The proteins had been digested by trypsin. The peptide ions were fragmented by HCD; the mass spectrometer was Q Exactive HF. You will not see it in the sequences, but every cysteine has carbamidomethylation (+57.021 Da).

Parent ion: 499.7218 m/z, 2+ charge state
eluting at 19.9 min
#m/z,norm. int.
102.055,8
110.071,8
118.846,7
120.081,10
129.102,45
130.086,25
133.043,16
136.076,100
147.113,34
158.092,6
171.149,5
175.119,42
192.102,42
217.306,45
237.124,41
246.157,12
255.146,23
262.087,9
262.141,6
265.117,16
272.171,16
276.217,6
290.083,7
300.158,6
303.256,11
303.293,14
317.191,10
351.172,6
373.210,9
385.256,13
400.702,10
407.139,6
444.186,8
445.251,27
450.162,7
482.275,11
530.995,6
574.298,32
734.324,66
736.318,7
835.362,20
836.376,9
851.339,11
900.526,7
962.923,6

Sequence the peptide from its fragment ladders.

Neutral mass 997.429 Da (precursor m/z 499.7218, 2+).

The y ladder begins at 19.018 (water plus a proton) and is read from the C-terminus:
y1 175.119: +156.101 = R
y2 246.157: +71.038 = A
y3 317.191: +71.034 = A
y4 445.251: +128.060 = Q
y5 574.298: +129.047 = E
y6 734.324: +160.026 = C(+57.02)
y7 835.362: +101.038 = T
Intact peptide (MH+) less the final y ion: 163.07 = Y

Record: peptide YTCEQAAR, matched; mass 997.429 Da, calculated.

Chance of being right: 0.99
Fragment assignments: {"102.06": "E immonium", "133.04": "C(cam) immonium", "136.08": "Y immonium", "158.09": "y1-NH3", "175.12": "y1", "237.12": "a2", "246.16": "y2", "262.09": "internal TC", "265.12": "b2", "290.08": "internal CE", "317.19": "y3", "407.14": "b3-H2O", "445.25": "y4", "574.30": "y5", "734.32": "y6", "835.36": "y7"}